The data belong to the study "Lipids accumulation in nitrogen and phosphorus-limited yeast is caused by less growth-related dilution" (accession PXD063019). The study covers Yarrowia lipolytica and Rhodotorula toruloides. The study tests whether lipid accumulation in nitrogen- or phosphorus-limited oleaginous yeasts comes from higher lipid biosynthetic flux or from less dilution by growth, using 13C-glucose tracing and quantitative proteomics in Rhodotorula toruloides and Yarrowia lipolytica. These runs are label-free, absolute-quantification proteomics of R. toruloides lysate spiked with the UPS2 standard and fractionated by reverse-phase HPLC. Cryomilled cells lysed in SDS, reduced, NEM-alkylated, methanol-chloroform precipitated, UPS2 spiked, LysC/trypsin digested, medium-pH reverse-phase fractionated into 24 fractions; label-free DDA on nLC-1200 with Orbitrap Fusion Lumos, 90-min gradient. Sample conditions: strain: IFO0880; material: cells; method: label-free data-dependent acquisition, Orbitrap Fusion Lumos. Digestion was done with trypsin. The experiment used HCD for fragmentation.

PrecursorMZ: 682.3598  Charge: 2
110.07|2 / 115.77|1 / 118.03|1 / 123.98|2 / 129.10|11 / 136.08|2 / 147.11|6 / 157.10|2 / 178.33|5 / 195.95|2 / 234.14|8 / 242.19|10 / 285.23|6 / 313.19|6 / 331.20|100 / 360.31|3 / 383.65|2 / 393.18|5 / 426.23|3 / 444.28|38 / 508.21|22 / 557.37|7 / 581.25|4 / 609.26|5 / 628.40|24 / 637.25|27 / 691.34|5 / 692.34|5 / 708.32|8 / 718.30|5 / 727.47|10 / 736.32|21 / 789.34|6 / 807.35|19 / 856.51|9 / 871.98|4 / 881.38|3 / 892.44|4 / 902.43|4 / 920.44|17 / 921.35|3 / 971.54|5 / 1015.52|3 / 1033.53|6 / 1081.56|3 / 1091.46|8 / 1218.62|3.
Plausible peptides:
- KIC(triox)DEVAIIPSK (0.90)
Mods: trioxidation on C3
Chemical formula: C58H102N14O21S
Bonds covered: 10 of 11
Measured neutral mass: 1362.705 Da
Peaks accounted for:
110.07|2 = none / 115.77|1 = none / 118.03|1 = none / 123.98|2 = none / 129.10|11 = y1-H2O / 136.08|2 = none / 147.11|6 = y1 / 157.10|2 = none / 178.33|5 = none / 195.95|2 = none / 234.14|8 = y2 / 242.19|10 = b2 / 285.23|6 = none / 313.19|6 = y3-H2O / 331.20|100 = y3 / 360.31|3 = none / 383.65|2 = none / 393.18|5 = b3 / 426.23|3 = none / 444.28|38 = y4 / 508.21|22 = b4 / 557.37|7 = y5 / 581.25|4 = none / 609.26|5 = a5 / 628.40|24 = y6 / 637.25|27 = b5 / 691.34|5 = none / 692.34|5 = none / 708.32|8 = none / 718.30|5 = b6-H2O / 727.47|10 = y7 / 736.32|21 = b6 / 789.34|6 = b7-H2O / 807.35|19 = b7 / 856.51|9 = y8 / 871.98|4 = none / 881.38|3 = none / 892.44|4 = a8 / 902.43|4 = b8-H2O / 920.44|17 = b8 / 921.35|3 = none / 971.54|5 = y9 / 1015.52|3 = b9-H2O / 1033.53|6 = b9 / 1081.56|3 = none / 1091.46|8 = none / 1218.62|3 = none.